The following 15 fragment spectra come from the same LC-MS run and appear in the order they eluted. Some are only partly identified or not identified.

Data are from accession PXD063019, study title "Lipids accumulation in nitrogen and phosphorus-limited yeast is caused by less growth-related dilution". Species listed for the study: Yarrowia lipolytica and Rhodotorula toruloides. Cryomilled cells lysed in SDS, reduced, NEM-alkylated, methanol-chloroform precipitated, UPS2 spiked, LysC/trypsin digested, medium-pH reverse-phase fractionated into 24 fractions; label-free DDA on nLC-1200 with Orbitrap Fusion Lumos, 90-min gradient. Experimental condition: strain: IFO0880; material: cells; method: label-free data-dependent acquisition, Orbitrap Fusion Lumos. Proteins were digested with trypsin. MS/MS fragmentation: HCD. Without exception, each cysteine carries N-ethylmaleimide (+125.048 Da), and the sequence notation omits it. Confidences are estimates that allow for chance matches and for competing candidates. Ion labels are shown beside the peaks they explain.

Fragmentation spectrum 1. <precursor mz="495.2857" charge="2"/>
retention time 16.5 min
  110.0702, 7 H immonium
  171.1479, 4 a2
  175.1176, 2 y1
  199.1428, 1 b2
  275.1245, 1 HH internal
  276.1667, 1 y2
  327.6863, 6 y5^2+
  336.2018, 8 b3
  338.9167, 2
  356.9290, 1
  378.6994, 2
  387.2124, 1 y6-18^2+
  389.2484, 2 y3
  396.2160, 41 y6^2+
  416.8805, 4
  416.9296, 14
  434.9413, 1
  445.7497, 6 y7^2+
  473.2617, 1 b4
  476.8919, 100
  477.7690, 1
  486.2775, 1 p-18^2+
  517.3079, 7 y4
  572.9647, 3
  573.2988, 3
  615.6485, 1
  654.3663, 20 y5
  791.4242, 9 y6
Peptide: VVHHQITR
P(correct): 0.99
Bond coverage: 7 of 7 | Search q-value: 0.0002 | Residues the ladder does not order: none

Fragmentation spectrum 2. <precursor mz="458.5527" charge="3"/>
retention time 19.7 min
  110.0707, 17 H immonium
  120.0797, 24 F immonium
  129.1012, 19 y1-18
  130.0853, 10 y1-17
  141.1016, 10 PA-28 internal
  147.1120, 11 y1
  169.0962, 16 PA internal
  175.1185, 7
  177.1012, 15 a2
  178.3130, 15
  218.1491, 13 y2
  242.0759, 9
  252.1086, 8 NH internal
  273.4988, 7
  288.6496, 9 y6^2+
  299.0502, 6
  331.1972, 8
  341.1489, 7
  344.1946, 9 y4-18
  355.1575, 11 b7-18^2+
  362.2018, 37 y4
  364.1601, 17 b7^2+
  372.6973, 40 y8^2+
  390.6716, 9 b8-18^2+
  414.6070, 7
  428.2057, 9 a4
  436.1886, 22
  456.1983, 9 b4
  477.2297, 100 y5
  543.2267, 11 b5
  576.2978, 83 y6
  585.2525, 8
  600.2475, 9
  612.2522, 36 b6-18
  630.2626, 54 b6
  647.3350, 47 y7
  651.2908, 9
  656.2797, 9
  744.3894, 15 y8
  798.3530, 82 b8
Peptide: GFNHSSPAVN(+0.98)GSAK
P(correct): 0.99
Bond coverage: 9 of 13 | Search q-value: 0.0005 | Residues the ladder does not order: G1-H4, G11-S12

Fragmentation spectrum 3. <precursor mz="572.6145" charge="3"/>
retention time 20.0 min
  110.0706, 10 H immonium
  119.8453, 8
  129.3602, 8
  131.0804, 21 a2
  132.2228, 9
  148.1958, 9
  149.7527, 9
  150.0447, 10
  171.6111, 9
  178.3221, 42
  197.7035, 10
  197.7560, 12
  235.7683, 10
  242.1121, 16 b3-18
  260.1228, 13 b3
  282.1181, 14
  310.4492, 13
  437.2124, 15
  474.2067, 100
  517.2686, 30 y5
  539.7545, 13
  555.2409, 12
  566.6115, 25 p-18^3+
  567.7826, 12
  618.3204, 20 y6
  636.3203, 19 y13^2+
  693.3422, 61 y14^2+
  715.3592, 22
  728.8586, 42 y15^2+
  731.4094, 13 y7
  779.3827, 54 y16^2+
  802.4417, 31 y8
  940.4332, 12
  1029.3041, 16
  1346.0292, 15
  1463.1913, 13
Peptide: SATANSSSAHAITPSASR
P(correct): 0.90
Bond coverage: 8 of 17 | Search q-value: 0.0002 | Residues the ladder does not order: S1-A2, S6-H10, P14-R18

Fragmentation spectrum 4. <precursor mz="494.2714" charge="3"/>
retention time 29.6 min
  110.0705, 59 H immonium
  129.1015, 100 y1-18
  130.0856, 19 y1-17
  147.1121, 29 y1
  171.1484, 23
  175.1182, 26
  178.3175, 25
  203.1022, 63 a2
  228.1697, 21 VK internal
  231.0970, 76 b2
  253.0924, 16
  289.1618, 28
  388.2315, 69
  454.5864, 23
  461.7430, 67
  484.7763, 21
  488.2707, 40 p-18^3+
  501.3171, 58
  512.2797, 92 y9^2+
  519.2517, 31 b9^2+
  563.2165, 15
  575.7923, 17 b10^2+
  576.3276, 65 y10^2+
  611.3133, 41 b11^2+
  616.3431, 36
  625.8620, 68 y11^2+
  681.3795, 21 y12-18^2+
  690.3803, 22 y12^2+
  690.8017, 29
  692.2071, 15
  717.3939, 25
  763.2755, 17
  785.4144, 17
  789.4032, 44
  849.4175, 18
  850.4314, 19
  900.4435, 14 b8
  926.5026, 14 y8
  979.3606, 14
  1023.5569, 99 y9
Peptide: TEVKPESQ(+0.98)HIALK
P(correct): 0.95
Bond coverage: 10 of 12 | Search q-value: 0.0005 | Residues the ladder does not order: E6-Q8

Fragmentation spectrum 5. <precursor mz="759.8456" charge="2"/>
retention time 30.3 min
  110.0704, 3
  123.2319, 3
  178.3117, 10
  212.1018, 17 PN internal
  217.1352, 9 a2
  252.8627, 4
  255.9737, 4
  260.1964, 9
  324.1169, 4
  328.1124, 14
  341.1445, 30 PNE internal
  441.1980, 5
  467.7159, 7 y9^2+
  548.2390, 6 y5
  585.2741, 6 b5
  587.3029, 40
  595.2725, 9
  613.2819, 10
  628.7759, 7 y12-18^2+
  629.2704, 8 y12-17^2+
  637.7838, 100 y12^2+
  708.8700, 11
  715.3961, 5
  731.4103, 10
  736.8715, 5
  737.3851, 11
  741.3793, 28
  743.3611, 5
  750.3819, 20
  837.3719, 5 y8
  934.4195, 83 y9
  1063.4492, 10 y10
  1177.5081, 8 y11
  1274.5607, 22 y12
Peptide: MLPNEPSTTGDNSR
P(correct): 0.90
Bond coverage: 6 of 13 | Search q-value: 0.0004 | Residues the ladder does not order: M1-L2, S7-T9, G10-R14

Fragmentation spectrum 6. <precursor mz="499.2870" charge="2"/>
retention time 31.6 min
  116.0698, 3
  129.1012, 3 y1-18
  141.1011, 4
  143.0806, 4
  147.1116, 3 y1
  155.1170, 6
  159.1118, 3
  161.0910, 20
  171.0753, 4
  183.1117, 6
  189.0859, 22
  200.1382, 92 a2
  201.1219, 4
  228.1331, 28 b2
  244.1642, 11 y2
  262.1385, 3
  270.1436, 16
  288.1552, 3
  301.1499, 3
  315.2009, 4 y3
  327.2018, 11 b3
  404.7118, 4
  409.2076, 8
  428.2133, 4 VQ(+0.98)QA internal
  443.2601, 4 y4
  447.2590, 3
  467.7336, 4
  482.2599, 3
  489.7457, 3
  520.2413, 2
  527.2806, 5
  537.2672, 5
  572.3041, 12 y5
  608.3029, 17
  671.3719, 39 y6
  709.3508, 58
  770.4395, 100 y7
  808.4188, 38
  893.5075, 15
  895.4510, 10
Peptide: NIVVQ(+0.98)QAPK
P(correct): 0.95
Bond coverage: 7 of 8 | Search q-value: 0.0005 | Residues the ladder does not order: N1-I2

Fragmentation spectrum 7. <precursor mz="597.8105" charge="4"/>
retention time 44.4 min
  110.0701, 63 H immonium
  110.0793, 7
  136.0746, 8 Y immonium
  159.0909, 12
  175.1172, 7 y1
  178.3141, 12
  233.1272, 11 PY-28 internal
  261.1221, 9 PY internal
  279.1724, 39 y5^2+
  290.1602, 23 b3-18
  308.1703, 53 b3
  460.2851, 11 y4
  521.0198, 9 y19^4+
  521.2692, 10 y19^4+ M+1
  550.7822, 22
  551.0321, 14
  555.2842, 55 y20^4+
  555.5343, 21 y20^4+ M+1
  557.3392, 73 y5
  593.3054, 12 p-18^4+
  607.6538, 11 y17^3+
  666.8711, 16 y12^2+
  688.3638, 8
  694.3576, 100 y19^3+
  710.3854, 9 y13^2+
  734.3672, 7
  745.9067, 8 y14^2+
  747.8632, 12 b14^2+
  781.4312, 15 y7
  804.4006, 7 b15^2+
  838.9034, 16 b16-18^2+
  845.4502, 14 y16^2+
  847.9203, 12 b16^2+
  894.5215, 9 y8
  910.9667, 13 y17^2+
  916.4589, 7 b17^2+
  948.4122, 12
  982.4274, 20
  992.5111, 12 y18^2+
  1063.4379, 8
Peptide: AVHPYMAQASHSTLLSHPALTR
P(correct): 0.99
Bond coverage: 14 of 21 | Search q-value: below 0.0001 | Residues the ladder does not order: A1-V2, A7-Q8, H11-L14, A19-T21

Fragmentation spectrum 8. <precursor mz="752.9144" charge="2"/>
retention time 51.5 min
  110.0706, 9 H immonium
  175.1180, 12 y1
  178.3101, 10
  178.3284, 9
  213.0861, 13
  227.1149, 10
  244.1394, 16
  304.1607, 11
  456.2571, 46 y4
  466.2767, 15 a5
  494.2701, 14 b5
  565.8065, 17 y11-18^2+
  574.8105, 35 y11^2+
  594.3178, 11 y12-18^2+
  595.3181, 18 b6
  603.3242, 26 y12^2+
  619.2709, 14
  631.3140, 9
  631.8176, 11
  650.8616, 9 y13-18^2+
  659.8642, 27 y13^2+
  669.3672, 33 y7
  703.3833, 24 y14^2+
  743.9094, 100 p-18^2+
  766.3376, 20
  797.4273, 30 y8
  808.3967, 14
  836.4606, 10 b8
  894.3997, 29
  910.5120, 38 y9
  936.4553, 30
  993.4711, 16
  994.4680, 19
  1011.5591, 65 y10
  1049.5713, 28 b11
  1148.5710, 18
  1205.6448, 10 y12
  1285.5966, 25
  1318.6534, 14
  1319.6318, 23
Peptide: VSLGHTLQGGVPSPR
P(correct): 0.99
Bond coverage: 10 of 14 | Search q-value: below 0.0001 | Residues the ladder does not order: G9-V11, P12-P14

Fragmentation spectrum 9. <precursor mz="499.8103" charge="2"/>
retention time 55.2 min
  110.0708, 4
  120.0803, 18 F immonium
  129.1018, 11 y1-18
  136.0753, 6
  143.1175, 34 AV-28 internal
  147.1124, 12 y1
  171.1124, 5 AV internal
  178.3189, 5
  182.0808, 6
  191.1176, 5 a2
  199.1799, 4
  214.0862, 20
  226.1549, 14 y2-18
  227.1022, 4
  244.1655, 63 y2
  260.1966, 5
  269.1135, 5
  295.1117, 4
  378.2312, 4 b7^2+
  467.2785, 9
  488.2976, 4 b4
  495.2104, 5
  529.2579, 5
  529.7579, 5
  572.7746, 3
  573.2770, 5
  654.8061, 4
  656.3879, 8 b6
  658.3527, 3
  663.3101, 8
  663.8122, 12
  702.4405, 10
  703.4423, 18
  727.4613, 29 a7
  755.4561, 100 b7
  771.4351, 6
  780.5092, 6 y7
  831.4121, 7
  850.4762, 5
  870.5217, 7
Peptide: AFLRPAVPK
P(correct): 0.99
Bond coverage: 5 of 8 | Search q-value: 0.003 | Residues the ladder does not order: A1-F2, L3-R4, P5-A6

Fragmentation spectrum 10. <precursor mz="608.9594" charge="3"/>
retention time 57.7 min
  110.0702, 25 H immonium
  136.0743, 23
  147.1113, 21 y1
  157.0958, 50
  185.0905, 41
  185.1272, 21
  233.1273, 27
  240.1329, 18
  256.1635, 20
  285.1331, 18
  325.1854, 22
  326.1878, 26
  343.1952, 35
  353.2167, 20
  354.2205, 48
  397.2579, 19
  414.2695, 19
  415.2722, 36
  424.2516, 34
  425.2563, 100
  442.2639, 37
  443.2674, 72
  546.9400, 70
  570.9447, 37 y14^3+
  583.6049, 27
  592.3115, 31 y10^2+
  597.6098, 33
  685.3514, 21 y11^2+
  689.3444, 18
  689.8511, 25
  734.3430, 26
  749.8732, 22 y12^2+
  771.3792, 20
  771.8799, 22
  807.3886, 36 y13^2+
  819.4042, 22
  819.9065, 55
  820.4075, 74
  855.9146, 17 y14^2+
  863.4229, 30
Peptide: NPDEWAEFLHRPGEK
P(correct): 0.90
Bond coverage: 6 of 14 | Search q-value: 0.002 | Residues the ladder does not order: A6-E14

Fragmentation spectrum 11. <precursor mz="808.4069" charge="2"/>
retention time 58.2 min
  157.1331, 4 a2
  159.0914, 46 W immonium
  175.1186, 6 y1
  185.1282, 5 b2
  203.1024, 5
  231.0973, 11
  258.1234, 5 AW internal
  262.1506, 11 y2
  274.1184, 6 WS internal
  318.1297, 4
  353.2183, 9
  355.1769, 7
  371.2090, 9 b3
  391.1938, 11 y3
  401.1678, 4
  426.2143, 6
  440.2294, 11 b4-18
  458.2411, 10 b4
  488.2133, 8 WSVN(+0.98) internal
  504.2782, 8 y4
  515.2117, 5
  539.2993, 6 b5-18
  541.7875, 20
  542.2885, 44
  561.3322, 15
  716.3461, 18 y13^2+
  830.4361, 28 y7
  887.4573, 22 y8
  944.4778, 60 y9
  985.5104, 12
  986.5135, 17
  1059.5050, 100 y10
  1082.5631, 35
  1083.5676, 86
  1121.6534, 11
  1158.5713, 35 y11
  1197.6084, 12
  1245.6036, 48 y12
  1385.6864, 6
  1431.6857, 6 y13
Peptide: IAWSVN(+0.98)GGPTQIESR
P(correct): 0.99
Bond coverage: 11 of 14 | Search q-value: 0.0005 | Residues the ladder does not order: I1-A2, P9-Q11

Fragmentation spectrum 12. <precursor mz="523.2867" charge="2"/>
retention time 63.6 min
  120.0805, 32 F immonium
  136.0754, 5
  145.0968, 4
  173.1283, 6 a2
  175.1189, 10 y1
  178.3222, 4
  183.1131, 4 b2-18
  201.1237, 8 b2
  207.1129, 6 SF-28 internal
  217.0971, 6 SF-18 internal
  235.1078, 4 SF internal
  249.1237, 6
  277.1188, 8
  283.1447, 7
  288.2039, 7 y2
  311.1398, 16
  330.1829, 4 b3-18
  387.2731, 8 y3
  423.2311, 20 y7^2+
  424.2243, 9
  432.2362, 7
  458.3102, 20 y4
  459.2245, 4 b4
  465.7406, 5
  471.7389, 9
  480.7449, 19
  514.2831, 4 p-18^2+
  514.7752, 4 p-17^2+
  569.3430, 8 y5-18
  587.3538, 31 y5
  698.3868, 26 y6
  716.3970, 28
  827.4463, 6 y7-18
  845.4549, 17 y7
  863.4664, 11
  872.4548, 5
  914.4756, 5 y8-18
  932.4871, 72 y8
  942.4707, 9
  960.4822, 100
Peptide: LSFE(-18.01)EAVLR
P(correct): 0.65
Lower-ranked matches: LS(-18.01)FEEAVLR (0.15); anything else (0.20)

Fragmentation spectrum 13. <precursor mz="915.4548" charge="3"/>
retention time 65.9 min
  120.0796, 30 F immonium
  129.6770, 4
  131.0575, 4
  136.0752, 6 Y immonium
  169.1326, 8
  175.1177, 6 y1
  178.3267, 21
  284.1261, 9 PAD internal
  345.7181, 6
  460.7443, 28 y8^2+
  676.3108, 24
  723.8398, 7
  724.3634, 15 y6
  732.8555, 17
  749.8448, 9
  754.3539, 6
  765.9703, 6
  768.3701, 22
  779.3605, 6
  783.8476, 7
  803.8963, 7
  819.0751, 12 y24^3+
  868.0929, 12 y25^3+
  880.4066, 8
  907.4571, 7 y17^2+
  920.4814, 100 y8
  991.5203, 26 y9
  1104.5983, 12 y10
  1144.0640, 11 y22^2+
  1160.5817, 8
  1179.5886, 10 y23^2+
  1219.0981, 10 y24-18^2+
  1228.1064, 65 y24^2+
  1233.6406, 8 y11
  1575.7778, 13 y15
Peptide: AAFPADTSAVHTPSSAELAPVYVASER
P(correct): 0.90
Bond coverage: 12 of 26 | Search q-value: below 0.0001 | From protein: BY PROTMAP: gi|647397490|emb|CDR40527.1| RHTO0S05e04566g1_1 [Rhodosporidium toruloides] (FGENESH: predicted gene_6.354, A0A0K3CK21) | Taxon: Rhodotorula toruloides | Residues the ladder does not order: D6-V10, H11-T12, P13-A16, P20-V21, Y22-E26

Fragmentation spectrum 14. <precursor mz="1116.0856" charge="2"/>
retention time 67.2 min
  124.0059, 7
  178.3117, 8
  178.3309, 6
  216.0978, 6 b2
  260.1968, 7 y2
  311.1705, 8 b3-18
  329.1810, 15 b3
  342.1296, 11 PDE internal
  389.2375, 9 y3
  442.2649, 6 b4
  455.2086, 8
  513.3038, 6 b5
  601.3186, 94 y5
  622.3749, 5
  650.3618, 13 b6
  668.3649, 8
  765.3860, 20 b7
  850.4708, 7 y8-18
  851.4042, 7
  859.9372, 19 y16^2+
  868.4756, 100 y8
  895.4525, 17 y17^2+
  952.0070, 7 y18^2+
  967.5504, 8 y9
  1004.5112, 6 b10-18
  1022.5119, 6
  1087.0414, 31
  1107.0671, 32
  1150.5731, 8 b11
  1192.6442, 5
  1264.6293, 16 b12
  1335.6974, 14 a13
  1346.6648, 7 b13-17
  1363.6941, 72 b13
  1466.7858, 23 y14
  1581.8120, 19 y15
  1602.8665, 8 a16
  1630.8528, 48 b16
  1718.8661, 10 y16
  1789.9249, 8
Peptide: NTIIAHN(+0.98)GSIQNVPGIPDELK
P(correct): 0.99
Bond coverage: 12 of 20 | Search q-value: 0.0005 | Residues the ladder does not order: N1-T2, G8-Q11, P14-I16, P17-D18, L20-K21

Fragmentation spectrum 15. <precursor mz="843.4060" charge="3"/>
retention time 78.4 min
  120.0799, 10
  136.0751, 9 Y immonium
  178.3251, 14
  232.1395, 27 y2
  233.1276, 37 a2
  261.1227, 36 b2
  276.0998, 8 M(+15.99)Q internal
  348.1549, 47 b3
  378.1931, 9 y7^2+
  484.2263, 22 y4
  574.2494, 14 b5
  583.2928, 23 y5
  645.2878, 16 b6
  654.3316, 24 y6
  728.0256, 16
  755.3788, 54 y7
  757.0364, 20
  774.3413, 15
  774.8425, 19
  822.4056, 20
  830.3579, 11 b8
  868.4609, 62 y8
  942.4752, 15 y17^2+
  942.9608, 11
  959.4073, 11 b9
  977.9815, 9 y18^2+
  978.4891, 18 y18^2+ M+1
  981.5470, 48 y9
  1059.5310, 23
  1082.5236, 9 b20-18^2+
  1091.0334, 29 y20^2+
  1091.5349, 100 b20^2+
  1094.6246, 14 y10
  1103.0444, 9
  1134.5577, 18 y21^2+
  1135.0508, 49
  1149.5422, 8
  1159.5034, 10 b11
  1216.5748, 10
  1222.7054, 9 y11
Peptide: PYSPEAGQEEAM(+15.99)QLLLTAVHDGR
P(correct): 0.99
Bond coverage: 17 of 22 | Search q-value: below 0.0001 | Residues the ladder does not order: P1-Y2, P4-E5, G7-Q8, E10-A11, G22-R23